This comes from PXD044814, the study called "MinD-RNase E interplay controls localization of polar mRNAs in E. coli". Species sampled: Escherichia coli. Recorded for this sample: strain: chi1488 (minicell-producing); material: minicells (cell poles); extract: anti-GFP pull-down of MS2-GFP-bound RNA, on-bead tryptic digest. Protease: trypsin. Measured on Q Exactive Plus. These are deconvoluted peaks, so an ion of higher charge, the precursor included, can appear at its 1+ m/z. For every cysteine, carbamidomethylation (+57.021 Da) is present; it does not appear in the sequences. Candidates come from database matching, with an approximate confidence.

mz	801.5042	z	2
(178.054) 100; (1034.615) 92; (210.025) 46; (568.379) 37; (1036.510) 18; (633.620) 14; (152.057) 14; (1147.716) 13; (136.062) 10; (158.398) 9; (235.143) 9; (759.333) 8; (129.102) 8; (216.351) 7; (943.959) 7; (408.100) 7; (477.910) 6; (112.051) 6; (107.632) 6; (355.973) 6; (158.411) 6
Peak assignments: 1034.62 -> y9, 1147.72 -> y10, 568.38 -> b6, 129.10 -> y1-18
Peptide matches:
- LAAAKLPIKTTFVTK 60%
Measured neutral mass: 1600.994 Da